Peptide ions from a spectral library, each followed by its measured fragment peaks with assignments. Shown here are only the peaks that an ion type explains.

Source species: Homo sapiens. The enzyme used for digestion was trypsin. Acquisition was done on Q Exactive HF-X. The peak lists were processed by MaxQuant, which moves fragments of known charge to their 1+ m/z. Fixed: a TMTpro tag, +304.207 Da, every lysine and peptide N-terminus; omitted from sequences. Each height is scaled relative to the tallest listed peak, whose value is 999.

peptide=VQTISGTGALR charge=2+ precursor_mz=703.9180
158.093 88 y1-NH3
175.119 492 y1
271.175 101 y2-NH3
305.214 241 tag ion
376.288 156 a1
404.283 242 b1
416.260 60 y4
532.342 114 b2
633.390 151 b3
661.363 115 y7
774.449 69 y8
875.495 130 y9
986.528 58 y10-NH3
1003.553 316 y10
1406.830 999 precursor
Probability correct: 0.99

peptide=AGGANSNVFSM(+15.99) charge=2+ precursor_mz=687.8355
120.081 306 imm(F)
166.053 954 y1
184.072 55 internal-NS-H2O
189.087 382 y2-CH4SO
202.082 100 internal-NS
207.113 58 internal-FS-CO
235.075 154 y2-H2O
235.108 70 internal-FS
253.085 999 y2
305.214 82 tag ion
348.256 59 a1
376.252 267 b1
382.143 118 y3-H2O
400.154 155 y3
433.274 113 b2
490.295 333 b3
533.338 84 a4
561.333 480 b4
675.376 484 b5
734.413 67 a6
744.396 389 b6-H2O
762.408 408 b6
848.456 132 a7
858.440 78 b7-H2O
859.423 160 b7-NH3
876.451 871 b7
947.524 137 a8
975.519 359 b8
Probability correct: 0.99